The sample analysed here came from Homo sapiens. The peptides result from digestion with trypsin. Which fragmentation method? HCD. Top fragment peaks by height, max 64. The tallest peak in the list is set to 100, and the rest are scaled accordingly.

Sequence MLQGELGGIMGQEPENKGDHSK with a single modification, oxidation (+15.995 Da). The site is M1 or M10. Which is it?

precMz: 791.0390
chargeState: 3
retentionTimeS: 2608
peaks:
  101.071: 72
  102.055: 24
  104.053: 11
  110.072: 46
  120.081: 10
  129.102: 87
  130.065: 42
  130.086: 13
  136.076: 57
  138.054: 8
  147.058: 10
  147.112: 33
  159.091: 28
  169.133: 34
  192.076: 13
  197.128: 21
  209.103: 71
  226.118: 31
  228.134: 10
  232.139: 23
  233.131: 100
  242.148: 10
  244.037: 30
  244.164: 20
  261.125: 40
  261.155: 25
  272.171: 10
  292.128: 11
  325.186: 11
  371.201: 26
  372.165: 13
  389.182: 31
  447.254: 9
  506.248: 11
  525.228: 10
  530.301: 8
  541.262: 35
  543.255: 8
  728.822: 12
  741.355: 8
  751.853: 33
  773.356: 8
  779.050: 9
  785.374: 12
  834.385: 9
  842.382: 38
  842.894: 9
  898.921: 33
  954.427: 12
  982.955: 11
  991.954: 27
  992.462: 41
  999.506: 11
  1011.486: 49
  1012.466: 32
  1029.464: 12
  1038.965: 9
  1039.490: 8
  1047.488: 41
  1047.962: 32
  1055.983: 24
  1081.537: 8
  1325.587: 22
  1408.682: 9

M[Oxidation]LQGELGGIMGQEPENKGDHSK, modified at M1. Compatible with b2 at 261.125, y16^2 at 842.382 and y17^2 at 898.921: M1. Not compatible: M10.

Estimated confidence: near certain
Assignments: 101.071 [imm. Q], 102.055 [imm. E], 104.053 [imm. M], 110.072 [imm. H], 129.102 [y1-H2O], 130.086 [y1-NH3], 147.112 [y1], 197.128 [b2-CH4SO], 228.134 [internal LGG], 233.131 [a2], 242.148 [internal LQ], 261.125 [b2], 325.186 [b3-CH4SO], 371.201 [y3], 372.165 [b3-NH3], 389.182 [b3], 506.248 [y9^2], 525.228 [y5-H2O], 543.255 [y5], 728.822 [y13^2], 785.374 [y14^2], 842.382 [y16^2], 898.921 [y17^2], 954.427 [y18-H2O^2], 982.955 [y19-H2O^2], 991.954 [y19^2], 992.462 [b19-NH3^2], 1011.486 [y9], 1029.464 [b10-NH3], 1047.488 [y20-NH3^2], 1055.983 [y20^2], 1325.587 [y12]